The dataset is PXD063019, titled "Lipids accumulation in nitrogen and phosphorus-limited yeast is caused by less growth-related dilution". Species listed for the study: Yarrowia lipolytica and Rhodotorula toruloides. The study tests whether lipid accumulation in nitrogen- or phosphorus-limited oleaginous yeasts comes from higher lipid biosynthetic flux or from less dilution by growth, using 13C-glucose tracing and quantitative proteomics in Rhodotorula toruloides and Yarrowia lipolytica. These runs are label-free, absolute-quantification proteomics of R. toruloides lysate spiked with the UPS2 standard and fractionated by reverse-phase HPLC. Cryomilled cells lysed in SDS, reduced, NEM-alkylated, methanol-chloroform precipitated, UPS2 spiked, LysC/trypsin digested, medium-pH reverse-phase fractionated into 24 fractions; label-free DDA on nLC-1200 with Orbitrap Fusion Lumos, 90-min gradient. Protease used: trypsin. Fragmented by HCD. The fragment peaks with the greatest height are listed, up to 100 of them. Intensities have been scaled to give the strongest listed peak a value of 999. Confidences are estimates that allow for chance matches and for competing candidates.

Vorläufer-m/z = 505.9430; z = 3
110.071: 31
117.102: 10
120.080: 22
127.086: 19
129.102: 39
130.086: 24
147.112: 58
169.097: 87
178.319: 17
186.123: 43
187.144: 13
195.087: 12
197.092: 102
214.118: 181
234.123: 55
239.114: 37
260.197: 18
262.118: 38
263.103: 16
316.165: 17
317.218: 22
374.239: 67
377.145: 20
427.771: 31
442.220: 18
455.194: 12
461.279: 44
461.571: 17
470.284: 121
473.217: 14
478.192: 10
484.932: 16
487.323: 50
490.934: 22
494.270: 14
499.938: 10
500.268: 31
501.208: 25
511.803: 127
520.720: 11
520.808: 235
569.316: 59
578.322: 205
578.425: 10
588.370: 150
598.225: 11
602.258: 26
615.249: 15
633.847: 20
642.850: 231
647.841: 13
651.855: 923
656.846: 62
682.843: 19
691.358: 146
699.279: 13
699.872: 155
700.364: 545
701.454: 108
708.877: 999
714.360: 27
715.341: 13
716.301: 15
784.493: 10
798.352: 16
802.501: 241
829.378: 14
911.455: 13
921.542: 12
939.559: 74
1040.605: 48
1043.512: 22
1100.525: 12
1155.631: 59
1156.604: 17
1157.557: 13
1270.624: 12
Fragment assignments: 110.071 -> immonium H, 120.080 -> immonium F, 129.102 -> y1-H2O+, 130.086 -> y1-NH3+, 147.112 -> y1+, 186.123 -> a2+, 197.092 -> b2-NH3+, 214.118 -> b2+, 234.123 -> int NF-CO, 239.114 -> int TH, 260.197 -> y2+, 262.118 -> int NF, 263.103 -> int FD, 317.218 -> y3+, 374.239 -> y4+, 377.145 -> int NFD, 461.279 -> y9-H2O++, 470.284 -> y9++, 478.192 -> int NFDT, 487.323 -> y5+, 499.938 -> p-H2O+++, 500.268 -> p-NH3+++, 501.208 -> int FDTH, 511.803 -> y10-H2O++, 520.808 -> y10++, 569.316 -> y11-H2O++, 578.322 -> y11++, 588.370 -> y6+, 642.850 -> y12-H2O++, 651.855 -> y12++, 699.872 -> y13-H2O++, 700.364 -> y13-NH3++, 701.454 -> y7+, 708.877 -> y13++, 784.493 -> y8-H2O+, 802.501 -> y8+, 921.542 -> y9-H2O+, 939.559 -> y9+, 1040.605 -> y10+, 1155.631 -> y11+
Assignment: VNFDTHTITLGGLK - 99%
Calculated monoisotopic mass: 1514.8093 Da | Precursor mass error: -1.4 ppm | Intensity explained: 86% | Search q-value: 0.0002 | Stretches of unproven order: none